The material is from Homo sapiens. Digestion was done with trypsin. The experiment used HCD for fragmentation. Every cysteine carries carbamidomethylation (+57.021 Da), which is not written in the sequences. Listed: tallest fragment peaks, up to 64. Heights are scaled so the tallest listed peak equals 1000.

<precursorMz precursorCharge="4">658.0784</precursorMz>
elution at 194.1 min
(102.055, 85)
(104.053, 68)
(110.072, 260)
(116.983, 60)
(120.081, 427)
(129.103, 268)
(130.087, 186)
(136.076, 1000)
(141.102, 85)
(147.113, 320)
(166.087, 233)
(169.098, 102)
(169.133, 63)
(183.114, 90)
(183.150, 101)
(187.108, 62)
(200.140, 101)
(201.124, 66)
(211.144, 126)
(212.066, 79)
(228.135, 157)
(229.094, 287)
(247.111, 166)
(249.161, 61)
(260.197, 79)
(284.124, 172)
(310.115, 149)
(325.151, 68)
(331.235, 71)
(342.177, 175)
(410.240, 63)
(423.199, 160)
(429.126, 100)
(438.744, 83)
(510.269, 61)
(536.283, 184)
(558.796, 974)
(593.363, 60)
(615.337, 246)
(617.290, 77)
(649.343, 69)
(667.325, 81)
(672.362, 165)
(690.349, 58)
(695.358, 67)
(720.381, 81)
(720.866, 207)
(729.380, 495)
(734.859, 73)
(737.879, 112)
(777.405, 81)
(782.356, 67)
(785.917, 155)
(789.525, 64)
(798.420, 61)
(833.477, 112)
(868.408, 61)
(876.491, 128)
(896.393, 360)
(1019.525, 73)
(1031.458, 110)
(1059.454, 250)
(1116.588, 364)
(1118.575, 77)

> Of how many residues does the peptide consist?
25 residues long.

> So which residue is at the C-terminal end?
It is lysine (K).

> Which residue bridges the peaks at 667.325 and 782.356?
The gap equals 115.031 and corresponds to aspartate (D), which has a residue mass of 115.027.

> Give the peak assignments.
104.05 = Imm-M, 110.07 = Imm-H, 129.10 = y1-H2O, 130.09 = y1-NH3, 136.08 = Imm-Y, 141.10 = internal PA-CO, 147.11 = y1, 169.10 = internal PA, 183.15 = internal LP-CO, 200.14 = y2-H2O, 201.12 = y2-NH3, 211.14 = internal LP, 228.14 = internal IN, 229.09 = internal NN, 284.12 = internal PAD, 310.12 = b3, 342.18 = internal INN, 423.20 = b4, 510.27 = y10++, 536.28 = b5, 558.80 = y11++, 615.34 = y12++, 649.34 = y6, 667.33 = b6, 672.36 = y13++, 720.38 = y7, 720.87 = y14-NH3++, 729.38 = y14++, 777.41 = y15-NH3++, 782.36 = b7, 785.92 = y15++, 833.48 = y8, 896.39 = b9, 1019.53 = y10, 1031.46 = a10, 1059.45 = b10, 1116.59 = y11

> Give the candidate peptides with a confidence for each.
DGHLLMDGGYINNLPADIARSMGAK, confident, 99%

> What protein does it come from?
Patatin-like phospholipase domain-containing protein 6 (PNPLA6, Q8IY17), residues 1128 to 1152.

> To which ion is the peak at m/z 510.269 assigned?
For m/z 510.269, the assignment is y10++: the last 10 residues (ADIARSMGAK), charge 2+.